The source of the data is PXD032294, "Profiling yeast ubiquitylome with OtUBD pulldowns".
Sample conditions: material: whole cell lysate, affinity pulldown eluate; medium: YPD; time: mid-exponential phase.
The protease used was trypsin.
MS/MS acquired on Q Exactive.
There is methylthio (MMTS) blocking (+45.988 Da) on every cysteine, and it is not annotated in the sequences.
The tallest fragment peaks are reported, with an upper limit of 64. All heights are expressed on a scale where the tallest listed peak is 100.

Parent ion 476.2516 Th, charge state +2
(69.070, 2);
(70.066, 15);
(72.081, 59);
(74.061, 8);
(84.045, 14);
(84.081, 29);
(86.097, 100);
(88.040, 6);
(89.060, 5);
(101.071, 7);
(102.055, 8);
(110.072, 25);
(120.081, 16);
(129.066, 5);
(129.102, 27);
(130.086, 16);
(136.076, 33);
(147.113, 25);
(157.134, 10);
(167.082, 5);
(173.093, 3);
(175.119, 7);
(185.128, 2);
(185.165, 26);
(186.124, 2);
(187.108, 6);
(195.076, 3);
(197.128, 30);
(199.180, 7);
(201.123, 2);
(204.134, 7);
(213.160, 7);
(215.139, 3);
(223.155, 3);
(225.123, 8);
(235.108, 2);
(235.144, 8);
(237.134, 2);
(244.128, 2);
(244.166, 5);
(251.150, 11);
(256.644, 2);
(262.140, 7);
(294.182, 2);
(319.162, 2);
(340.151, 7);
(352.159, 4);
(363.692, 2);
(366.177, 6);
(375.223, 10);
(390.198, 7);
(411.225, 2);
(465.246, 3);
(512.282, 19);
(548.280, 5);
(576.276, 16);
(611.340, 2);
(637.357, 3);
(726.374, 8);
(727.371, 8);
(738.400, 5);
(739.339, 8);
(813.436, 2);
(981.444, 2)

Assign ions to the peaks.
147.113 y1, 204.134 y2, 319.162 y3, 390.198 y4, 576.276 y5, 739.339 y6, 213.160 b2, 129.102 y1-H2O, 130.086 y1-NH3, 186.124 y2-H2O, 187.108 y2-NH3, 185.165 a2, 72.081 immonium V, 84.081 immonium K-NH3, 86.097 immonium L/I, 88.040 immonium D, 136.076 immonium Y

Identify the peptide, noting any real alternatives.
LVYWADGK, almost certain